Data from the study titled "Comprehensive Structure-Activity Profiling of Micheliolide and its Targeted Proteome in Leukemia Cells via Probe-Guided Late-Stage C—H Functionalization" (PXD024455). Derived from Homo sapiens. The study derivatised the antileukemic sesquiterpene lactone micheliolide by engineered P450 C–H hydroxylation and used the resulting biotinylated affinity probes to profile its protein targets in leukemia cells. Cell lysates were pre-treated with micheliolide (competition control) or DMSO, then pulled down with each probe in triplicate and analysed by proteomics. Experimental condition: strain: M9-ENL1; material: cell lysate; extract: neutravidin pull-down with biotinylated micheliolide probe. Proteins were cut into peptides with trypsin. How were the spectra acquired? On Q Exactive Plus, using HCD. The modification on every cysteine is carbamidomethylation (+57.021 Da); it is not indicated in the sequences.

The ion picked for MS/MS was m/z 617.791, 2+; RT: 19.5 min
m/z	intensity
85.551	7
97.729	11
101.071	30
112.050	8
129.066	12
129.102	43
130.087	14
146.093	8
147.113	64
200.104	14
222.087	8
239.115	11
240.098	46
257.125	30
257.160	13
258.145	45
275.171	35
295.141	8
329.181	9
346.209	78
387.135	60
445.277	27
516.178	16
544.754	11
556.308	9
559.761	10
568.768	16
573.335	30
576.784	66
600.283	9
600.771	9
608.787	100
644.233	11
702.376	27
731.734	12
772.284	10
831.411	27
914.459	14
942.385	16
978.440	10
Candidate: QQM[+15.9949]EEQVAQK (99%)
Modified residues: oxidation on M3; Formula: C49H83N15O20S; Calculated mass: 1233.5660 Da; Matched intensity: 79%; Protein: Switch-associated protein 70 (SWAP70, Q9UH65); Position in protein: 399-408; Stretches of unproven order: none
What each peak is: 101.07: a1 | 129.10: y1-H2O | 130.09: y1-NH3 | 147.11: y1 | 200.10: int(AQ) | 239.12: b2-H2O | 240.10: b2-NH3 | 257.13: b2 | 257.16: y2-H2O | 258.15: y2-NH3 | 275.17: y2 | 329.18: y3-NH3 | 346.21: y3 | 387.14: b3-NH3 | 445.28: y4 | 516.18: b4-NH3 | 544.75: y9-H2O++ | 556.31: y5-NH3 | 573.34: y5 | 608.79: precursor-H2O++ | 644.23: b5-H2O | 702.38: y6 | 772.28: b6-H2O | 831.41: y7 | 914.46: y8-CH4SO